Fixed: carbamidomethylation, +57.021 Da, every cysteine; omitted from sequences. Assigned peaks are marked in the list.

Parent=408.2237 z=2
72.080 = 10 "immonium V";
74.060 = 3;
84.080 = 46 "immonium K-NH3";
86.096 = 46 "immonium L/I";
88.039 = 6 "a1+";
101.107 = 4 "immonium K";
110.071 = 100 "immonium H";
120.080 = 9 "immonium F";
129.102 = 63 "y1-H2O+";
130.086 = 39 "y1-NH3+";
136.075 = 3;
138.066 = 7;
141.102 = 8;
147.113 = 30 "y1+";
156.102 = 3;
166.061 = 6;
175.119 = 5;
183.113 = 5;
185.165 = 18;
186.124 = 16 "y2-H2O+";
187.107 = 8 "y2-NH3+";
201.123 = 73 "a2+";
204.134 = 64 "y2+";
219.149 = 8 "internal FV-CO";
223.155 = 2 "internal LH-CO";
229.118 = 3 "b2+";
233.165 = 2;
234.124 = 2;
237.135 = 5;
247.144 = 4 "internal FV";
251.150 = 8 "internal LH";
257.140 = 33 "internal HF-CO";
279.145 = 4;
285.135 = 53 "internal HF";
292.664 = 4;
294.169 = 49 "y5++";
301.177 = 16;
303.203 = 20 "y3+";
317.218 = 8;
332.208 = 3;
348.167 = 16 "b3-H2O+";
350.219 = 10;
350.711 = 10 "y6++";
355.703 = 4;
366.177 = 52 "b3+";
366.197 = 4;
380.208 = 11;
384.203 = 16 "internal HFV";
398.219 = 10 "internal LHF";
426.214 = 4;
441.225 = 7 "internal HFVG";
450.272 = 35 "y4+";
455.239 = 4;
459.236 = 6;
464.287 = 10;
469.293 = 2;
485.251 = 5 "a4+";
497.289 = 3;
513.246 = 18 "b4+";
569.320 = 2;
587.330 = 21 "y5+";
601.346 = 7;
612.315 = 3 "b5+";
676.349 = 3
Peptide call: DLHFVGK
Probability: 0.99
Elemental formula: C38H58N10O10 | Precursor error: -1.1 ppm | Bond coverage: 6 of 6 | Precursor neutral mass: 814.433 Da
Apparently also in the isolation window: LVHFIGK/2 at m/z 407.25, with y3+ 317.218, b3+ 350.219, y4+ 464.287, b4+ 497.289, y5+ 601.346

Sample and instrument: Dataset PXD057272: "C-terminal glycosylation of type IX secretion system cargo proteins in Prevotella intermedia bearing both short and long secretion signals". Sample source (organism): Prevotella intermedia ATCC 25611 = DSM 20706. Sample details: strain: ATCC 25611; medium: brain-heart infusion and tryptic soy broth with hemin, vitamin K and cysteine; time: 24 h growth. Digestion of the proteins employed trypsin. Measured on Orbitrap Fusion Lumos.